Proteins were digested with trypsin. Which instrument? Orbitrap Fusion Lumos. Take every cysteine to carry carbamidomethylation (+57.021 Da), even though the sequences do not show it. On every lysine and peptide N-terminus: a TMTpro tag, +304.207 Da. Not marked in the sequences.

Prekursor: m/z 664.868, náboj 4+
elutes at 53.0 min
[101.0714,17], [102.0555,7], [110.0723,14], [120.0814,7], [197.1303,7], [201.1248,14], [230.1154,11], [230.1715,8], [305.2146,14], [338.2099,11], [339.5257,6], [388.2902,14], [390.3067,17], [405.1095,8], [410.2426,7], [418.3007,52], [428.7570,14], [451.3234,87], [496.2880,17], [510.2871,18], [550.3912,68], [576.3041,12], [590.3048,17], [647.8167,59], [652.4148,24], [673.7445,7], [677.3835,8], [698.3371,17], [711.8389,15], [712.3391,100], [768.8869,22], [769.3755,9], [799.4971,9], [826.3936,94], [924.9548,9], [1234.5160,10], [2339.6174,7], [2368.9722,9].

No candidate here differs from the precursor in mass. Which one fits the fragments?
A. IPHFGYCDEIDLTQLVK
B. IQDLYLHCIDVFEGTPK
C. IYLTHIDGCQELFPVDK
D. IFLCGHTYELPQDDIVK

A = IPHFGYCDEIDLTQLVK. b and y ions matched to peaks: 11 for A, 2 for B, 2 for C and 3 for D.

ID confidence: 99%
Peak assignments:
ion	m/z
Imm-Q	101.07
Imm-E	102.06
Imm-H	110.07
Imm-F	120.08
int. TQ	230.12
cleaved tag	305.21
a1	390.31
int. CDE	405.11
b1	418.30
b5^2	428.76
y1	451.32
b6^2	510.29
y2	550.39
b7^2	590.30
b8^2	647.82
b3	652.41
b9^2	712.34
b10^2	768.89
b11^2	826.39